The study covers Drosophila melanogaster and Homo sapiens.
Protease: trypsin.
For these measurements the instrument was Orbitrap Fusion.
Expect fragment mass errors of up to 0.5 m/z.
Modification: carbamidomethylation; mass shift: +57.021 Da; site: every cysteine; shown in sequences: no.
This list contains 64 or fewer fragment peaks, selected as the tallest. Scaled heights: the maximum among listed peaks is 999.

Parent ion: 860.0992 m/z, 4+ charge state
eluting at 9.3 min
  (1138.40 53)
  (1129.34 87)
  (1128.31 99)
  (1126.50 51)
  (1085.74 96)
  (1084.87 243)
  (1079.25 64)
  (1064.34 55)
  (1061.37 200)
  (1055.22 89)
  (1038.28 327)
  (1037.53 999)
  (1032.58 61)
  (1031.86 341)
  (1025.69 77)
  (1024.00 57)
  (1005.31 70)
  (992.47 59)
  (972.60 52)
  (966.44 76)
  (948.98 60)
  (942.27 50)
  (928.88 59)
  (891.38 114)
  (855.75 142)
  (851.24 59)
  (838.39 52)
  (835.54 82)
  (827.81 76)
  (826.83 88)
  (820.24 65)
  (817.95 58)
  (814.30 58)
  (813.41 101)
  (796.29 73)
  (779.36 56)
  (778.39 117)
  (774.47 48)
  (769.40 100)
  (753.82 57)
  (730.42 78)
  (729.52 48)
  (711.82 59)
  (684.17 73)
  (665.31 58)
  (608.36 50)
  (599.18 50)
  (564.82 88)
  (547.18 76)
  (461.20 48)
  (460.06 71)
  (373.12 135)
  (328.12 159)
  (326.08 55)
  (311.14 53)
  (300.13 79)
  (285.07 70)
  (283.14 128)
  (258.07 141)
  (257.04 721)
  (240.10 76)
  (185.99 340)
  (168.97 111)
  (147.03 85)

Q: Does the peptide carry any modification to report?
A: No modification to report.

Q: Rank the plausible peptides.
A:
1. ANAAPVEKHEDNDDDQDDENSGEEEHSSPEK | almost certain

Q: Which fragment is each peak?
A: {"147.03": "y1", "168.97": "b2-NH3", "185.99": "b2", "240.10": "b3-NH3", "257.04": "b3", "300.13": "a4", "311.14": "b4-NH3", "328.12": "b4", "373.12": "y3", "547.18": "y5", "564.82": "y10++", "608.36": "y11++", "665.31": "y12++", "684.17": "y6", "796.29": "y7-NH3", "813.41": "y7", "814.30": "y7 iso1", "855.75": "prec-H2O++++", "942.27": "y8", "966.44": "y17++", "1024.00": "y18++", "1037.53": "y27+++", "1061.37": "y28+++", "1084.87": "y29+++", "1128.31": "y10", "1129.34": "y10 iso1", "1138.40": "y20++"}

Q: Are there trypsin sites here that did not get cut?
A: 1, after K8.